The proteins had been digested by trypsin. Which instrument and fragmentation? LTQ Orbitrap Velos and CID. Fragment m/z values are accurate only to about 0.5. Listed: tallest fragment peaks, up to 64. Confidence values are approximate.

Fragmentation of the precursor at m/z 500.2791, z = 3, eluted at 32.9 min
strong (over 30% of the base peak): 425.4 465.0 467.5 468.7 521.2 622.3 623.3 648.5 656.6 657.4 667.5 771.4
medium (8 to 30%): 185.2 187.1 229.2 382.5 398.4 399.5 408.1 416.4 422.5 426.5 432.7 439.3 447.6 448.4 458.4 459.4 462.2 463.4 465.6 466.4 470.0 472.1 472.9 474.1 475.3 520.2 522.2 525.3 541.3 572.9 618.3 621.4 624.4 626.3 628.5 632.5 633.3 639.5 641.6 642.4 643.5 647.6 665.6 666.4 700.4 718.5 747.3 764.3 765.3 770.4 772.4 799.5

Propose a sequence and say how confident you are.
* SVK[Label:2H(4)]EDSNLTLQEK[Label:2H(4)] [99%]

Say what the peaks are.
b2 187.1, y3 408.1, y7^2 425.4, b8^2 439.3, y8^2 468.7, y4 521.2, y4 13C 522.2, y5 622.3, y5 13C 623.3, y11^2 656.6, b7 764.3